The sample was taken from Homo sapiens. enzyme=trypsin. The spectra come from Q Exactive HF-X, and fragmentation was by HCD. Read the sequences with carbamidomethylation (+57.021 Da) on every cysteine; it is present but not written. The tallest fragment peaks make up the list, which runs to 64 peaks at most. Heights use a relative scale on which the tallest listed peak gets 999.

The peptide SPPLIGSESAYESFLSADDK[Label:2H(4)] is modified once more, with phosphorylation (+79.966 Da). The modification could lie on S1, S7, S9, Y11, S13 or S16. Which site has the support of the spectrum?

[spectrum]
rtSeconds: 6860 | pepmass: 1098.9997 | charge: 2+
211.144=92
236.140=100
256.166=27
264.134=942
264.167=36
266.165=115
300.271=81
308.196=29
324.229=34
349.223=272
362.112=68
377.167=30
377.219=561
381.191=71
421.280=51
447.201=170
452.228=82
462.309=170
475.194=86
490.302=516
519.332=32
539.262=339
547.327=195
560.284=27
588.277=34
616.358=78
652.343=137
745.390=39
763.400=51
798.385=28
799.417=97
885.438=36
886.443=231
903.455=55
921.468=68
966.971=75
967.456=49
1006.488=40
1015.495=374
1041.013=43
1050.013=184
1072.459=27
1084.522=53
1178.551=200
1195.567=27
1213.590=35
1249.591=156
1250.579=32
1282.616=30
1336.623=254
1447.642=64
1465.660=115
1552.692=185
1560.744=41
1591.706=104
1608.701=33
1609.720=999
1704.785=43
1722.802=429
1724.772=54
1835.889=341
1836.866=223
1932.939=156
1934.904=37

S[Phospho]PPLIGSESAYESFLSADDK[Label:2H(4)], modified at S1. Ion(s) y15 at 1609.720, y16 at 1722.802 and y17 at 1835.889: match for S1, no match for S7. y15 at 1609.720, y16 at 1722.802 and y17 at 1835.889 can be explained by S1 but not by S9. A modification at S1 accounts for y15 at 1609.720, y16 at 1722.802 and y17 at 1835.889, whereas one at Y11 does not.

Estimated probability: 0.99
Peak annotations: int(PL) = 211.144, b3-H3PO4 = 264.134, y2 = 266.165, int(PPL) = 308.196, int(PLI) = 324.229, b3 = 362.112, b4-H3PO4 = 377.219, y3 = 381.191, int(PPLI) = 421.280, a4 = 447.201, y4 = 452.228, b4 = 475.194, b5-H3PO4 = 490.302, y5 = 539.262, b6-H3PO4 = 547.327, a5 = 560.284, b5 = 588.277, y6 = 652.343, b8-H3PO4 = 763.400, y7 = 799.417, y8 = 886.443, b10-H3PO4 = 921.468, y18++ = 966.971, y19-H2O++ = 1006.488, y9 = 1015.495, precursor-H3PO4++ = 1050.013, b11-H3PO4 = 1084.522, y10 = 1178.551, y11 = 1249.591, y12 = 1336.623, y13-H2O = 1447.642, y13 = 1465.660, y14 = 1552.692, b15-H3PO4 = 1560.744, y15-H2O = 1591.706, y15 = 1609.720, y16-H2O = 1704.785, y16 = 1722.802, y17 = 1835.889, y18 = 1932.939